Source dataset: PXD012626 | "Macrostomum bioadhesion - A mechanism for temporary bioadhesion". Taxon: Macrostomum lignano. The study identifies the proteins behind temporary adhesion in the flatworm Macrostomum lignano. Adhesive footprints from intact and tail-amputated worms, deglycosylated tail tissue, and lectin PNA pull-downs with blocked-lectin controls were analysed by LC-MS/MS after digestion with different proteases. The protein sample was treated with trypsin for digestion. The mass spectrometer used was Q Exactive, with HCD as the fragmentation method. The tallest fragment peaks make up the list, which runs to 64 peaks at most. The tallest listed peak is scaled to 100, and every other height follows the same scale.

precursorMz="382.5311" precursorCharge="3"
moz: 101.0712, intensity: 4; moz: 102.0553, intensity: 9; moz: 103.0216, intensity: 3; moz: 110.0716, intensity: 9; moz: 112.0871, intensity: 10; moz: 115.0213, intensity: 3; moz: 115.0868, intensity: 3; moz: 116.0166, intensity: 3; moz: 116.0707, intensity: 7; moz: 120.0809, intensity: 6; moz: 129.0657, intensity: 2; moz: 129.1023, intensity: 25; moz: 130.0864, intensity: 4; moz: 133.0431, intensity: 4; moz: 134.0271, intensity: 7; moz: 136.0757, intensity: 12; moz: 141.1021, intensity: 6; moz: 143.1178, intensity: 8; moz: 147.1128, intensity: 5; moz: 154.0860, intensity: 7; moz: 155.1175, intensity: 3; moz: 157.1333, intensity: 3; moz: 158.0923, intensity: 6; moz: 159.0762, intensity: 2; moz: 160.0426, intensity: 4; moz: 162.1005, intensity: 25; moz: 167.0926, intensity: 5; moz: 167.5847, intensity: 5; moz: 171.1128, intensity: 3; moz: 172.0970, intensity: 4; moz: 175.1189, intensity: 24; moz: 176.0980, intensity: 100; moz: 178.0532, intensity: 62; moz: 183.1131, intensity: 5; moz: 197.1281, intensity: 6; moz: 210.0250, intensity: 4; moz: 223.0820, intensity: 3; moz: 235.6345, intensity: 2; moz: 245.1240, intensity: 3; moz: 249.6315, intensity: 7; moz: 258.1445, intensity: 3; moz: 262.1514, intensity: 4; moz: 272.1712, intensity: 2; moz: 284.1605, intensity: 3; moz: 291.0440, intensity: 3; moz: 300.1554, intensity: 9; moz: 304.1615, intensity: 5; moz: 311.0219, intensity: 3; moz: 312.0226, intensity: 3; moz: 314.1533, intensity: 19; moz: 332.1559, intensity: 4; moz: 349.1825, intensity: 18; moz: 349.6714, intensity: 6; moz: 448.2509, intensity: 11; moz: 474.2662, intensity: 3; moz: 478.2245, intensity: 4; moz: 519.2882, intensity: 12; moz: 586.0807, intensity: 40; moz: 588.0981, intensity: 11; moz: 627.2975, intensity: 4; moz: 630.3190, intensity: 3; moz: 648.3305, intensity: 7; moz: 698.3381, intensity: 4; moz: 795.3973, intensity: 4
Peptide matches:
#1 [Carbamidomethyl]-RHFEAVSSR (tentative)
#2 RH[Carbamidomethyl]FEAVSSR (doubtful)
Positional isomers that this scan does not fully resolve.
Peak identities for the first candidate: y(1) = 175.1189, y(2) = 262.1514, y(3) = 349.1825, y(4) = 448.2509, y(5) = 519.2882, y(6) = 648.3305, y(7) = 795.3973, b(2)^2 = 176.0980, b(3)^2 = 249.6315, b(4) = 627.2975, b(4)^2 = 314.1533, b(5) = 698.3381, b(5)^2 = 349.6714, y(1)-17 = 158.0923, y(2)-17 = 245.1240, y(3)-17 = 332.1559, y(6)-18 = 630.3190, b(2)-18^2 = 167.0926, b(2)-17^2 = 167.5847, int AV-28 = 143.1178, int AV = 171.1128, int AVS = 258.1445, int EAV = 300.1554, imm(E) = 102.0553, imm(H) = 110.0716, imm(R-17) = 112.0871, imm(F) = 120.0809